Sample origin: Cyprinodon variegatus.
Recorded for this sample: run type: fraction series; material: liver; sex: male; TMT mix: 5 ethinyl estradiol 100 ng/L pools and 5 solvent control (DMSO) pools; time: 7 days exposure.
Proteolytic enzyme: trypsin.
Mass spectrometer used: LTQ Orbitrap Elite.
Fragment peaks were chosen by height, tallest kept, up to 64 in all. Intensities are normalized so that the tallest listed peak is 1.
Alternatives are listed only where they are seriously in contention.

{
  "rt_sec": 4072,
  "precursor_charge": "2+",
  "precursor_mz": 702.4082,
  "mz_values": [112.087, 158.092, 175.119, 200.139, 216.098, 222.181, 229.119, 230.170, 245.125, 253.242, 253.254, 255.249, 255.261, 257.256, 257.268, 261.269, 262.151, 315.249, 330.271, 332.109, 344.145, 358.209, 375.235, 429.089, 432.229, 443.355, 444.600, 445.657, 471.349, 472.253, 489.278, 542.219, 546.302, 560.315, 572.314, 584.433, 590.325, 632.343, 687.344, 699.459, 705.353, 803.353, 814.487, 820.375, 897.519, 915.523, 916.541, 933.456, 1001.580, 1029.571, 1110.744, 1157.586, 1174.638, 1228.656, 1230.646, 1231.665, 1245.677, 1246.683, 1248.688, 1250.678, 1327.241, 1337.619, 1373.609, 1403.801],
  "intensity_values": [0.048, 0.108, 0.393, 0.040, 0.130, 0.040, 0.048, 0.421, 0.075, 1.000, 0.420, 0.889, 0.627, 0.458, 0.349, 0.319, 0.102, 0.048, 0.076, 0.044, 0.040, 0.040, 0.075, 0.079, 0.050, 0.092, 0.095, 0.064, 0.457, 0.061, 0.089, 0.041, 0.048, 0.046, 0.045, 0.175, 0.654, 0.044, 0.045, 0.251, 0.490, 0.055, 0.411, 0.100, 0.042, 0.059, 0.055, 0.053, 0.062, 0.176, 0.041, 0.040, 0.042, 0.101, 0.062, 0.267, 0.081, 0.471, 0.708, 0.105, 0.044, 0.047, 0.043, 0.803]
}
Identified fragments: y1 +R 175.119, y2 +S 262.151, y3 +L 375.235, y4 +N 489.278, y5 +T 590.325, y6 +D 705.353, y7 +D 820.375, y8 +I 933.456, b2 +K[TMT6plex]L 471.349, b3 +I 584.433, b4 +D 699.459, b5 +D 814.487, b7 +TN 1029.571, y1-NH3 158.092, y2-NH3 245.125, y3-NH3 358.209, y4-NH3 472.253, y5-H2O 572.314, y6-H2O 687.344, y7-NH3 803.353, b6-H2O 897.519, a1 330.271, a2 443.355, a7 1001.580, p 1403.801, internal-DDT 332.109, internal-IDD 344.145, Imm-R-NH3 112.087, tag ion 230.170
Potential peptides:
  K[TMT6plex]LIDDTNLSR (0.80)
  [TMT6plex]-KLIDDTNLSR (0.20)
These differ only in where the modification sits.
Source protein: Keratin 18a, tandem duplicate 1 (A0A3Q2DAG1)
Protein positions: 193-202
Taxon: Cyprinodon variegatus
Neutral mass: 1402.802 Da